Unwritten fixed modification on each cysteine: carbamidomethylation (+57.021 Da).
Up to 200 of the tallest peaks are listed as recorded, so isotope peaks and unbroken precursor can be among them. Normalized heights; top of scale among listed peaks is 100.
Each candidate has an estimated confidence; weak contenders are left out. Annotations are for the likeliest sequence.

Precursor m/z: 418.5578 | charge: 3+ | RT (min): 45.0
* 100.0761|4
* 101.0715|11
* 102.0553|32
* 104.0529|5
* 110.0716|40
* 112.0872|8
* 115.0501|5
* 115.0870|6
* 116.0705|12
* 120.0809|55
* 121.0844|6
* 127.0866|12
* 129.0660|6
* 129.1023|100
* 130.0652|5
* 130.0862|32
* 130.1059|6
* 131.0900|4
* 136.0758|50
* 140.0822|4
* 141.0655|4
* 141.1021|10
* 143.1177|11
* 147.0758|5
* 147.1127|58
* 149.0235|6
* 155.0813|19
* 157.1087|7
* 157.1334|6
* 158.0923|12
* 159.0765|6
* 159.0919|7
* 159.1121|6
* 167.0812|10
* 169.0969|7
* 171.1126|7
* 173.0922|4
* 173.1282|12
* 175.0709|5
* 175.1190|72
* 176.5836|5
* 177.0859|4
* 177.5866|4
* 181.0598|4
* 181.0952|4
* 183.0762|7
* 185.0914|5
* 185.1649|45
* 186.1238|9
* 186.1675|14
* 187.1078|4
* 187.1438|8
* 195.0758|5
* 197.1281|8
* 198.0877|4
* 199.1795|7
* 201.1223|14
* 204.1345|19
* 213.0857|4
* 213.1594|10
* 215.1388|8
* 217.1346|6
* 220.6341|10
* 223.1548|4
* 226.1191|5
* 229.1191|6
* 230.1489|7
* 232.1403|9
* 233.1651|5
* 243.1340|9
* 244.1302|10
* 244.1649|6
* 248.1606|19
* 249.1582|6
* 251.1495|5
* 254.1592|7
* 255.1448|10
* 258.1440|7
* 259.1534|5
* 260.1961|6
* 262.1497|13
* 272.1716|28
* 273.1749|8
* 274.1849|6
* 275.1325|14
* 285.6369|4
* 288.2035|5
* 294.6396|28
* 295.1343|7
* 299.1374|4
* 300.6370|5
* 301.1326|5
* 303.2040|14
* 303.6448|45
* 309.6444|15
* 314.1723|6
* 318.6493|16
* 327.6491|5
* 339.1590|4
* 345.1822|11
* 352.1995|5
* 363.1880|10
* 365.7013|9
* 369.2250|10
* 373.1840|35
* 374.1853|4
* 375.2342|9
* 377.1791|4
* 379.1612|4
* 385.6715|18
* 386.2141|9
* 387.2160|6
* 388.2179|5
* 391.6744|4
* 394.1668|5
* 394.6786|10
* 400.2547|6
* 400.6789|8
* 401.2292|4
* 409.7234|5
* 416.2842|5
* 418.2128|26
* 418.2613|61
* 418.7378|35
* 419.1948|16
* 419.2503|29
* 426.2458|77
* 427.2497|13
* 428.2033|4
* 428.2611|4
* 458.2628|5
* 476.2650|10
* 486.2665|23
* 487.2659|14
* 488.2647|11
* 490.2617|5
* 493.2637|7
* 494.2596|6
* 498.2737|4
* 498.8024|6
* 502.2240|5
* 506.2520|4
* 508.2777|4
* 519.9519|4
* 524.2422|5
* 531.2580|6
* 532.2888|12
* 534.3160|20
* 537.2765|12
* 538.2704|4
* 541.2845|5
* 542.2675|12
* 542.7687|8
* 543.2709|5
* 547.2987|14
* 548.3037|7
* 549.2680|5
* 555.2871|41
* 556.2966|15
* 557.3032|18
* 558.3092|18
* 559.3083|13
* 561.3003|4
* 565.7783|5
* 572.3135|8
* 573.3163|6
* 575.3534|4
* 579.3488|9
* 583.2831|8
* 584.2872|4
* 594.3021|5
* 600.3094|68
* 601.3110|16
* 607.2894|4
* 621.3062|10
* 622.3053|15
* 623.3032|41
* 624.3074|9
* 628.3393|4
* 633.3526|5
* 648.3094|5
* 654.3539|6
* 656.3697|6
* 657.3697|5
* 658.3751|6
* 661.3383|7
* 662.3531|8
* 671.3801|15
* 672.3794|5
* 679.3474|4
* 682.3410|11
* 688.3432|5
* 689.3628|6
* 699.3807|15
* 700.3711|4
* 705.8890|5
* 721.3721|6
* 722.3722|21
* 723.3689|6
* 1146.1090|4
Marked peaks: 102.0553: immonium E, 112.0872: immonium R-NH3, 157.1087: y1-H2O+, 158.0923: y1-NH3+, 175.1190: y1+, 254.1592: y2-H2O+, 255.1448: y2-NH3+, 272.1716: y2+, 273.1749: y2+ isotope, 352.1995: y3-NH3+, 369.2250: y3+, 373.1840: b3+, 374.1853: b3+ isotope, 426.2458: y4+, 427.2497: y4+ isotope, 486.2665: b4+, 487.2659: b4+ isotope, 537.2765: y5-H2O+, 555.2871: y5+, 572.3135: a5+, 573.3163: a5+ isotope, 583.2831: b5-NH3+, 584.2872: b5-NH3+ isotope, 600.3094: b5+, 601.3110: b5+ isotope, 654.3539: y6+, 671.3801: a6+, 672.3794: a6+ isotope, 699.3807: b6+
Peptide: RSEINVEGPPR (99%)
Chemical formula: C52H88N18O18; Error: -0.7 ppm; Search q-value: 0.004; Protein match: Basigin (Bsg, P18572); Termini: one end was not made by the enzyme

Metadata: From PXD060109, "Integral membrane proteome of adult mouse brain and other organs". Taxonomy: Mus musculus. The protease used was trypsin.